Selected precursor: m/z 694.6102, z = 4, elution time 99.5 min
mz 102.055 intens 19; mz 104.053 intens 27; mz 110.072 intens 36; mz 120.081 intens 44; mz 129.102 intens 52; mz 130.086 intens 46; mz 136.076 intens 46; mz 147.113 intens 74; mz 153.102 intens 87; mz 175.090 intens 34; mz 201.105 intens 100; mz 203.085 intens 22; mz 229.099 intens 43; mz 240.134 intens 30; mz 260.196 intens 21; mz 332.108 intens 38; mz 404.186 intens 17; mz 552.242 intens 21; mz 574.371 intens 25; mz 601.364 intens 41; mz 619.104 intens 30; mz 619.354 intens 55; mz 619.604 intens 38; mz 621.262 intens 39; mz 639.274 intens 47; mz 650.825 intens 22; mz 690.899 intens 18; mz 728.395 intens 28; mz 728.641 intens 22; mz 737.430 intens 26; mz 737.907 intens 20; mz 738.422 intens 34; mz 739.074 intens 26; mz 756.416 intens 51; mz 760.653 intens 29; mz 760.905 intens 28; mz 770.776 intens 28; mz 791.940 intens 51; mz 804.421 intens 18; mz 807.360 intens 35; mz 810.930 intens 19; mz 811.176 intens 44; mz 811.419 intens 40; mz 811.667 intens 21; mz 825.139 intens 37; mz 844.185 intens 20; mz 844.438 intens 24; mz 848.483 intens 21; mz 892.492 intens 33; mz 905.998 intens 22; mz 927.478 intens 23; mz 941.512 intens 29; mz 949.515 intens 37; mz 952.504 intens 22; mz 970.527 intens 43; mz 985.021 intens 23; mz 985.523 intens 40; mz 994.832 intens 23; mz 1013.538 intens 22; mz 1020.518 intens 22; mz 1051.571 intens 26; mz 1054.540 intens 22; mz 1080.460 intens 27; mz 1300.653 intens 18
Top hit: HGEEVSPAASDLAMVLTRGLSLEHQK
Match probability: 0.90
PTMs: none
Formula: C118H195N35O40S
Calculated mass: 2774.4021 Da
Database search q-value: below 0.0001
Fragment ions: 102.055 immonium E, 104.053 immonium M, 110.072 immonium H, 129.102 y1-H2O, 130.086 y1-NH3, 147.113 y1, 240.134 int(PAA), 404.186 b8++, 552.242 b5, 621.262 b6-H2O, 639.274 b6, 690.899 y12++, 756.416 y13++, 791.940 y14++, 807.360 b8, 848.483 y15++, 905.998 y16++, 949.515 y17++, 985.021 y18++, 985.523 y18++ 13C, 1080.460 b11

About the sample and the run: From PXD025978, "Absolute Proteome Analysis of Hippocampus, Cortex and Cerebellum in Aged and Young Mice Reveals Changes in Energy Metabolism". The sample is from Mus musculus. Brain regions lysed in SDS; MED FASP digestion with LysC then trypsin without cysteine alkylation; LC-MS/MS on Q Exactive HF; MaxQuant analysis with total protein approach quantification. Experimental condition: strain: C57BL/10J; extract: SDS lysate, MED FASP LysC and trypsin digest. Proteolytic enzyme: trypsin. Fragmentation was carried out by HCD, with Q Exactive HF as the instrument.